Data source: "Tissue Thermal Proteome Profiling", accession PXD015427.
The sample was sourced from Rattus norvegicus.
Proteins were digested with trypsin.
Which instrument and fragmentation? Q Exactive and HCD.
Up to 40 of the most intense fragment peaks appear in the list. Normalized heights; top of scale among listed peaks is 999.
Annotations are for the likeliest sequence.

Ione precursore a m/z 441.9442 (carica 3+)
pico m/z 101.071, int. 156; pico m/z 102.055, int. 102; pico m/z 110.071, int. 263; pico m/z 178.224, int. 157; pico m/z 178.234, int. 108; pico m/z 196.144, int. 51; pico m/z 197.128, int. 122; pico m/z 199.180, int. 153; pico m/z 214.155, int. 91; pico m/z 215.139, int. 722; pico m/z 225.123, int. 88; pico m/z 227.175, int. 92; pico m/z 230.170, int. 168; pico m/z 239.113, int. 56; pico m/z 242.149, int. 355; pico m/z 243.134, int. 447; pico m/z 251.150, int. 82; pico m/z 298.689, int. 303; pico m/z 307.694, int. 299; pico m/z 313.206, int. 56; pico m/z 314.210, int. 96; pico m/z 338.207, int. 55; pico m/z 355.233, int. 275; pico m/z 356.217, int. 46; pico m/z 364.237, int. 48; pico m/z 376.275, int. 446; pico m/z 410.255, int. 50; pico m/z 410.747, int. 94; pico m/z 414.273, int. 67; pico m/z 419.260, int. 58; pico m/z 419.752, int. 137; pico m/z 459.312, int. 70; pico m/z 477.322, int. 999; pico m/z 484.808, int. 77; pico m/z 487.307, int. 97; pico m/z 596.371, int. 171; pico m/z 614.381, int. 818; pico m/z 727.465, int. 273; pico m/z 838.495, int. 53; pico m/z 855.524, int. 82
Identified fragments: 376.275 y1 +K(+229.16), 477.322 y2 +T, 614.381 y3 +H, 307.694 y3 2+, 727.465 y4 +I, 364.237 y4 2+, 855.524 y5 +Q, 484.808 y6 2+ +L, 243.134 b2 +LE, 356.217 b3 +I, 459.312 y2-H2O, 596.371 y3-H2O, 298.689 y3-H2O 2+, 355.233 y4-H2O 2+, 838.495 y5-NH3, 419.260 y5-H2O 2+, 419.752 y5-NH3 2+, 225.123 b2-H2O, 338.207 b3-H2O, 215.139 a2, 199.180 internal IL-CO, 214.155 internal LQ-CO, 227.175 internal IL, 239.113 internal HT, 242.149 internal LQ, 251.150 internal IH, 101.071 imm Q, 102.055 imm E, 110.071 imm H, 230.170 tag ion
Top candidate: LEILQIHTK(+229.16) [near certain, 99%]
Molecular formula: C58[13C]4H107N14[15N]O16 | Calculated monoisotopic mass: 1322.8125 Da | Bond coverage: 7 of 8 | Source protein: Transitional endoplasmic reticulum ATPase (Vcp, P46462) | Species: Rattus norvegicus | Stretches of unproven order: L1-E2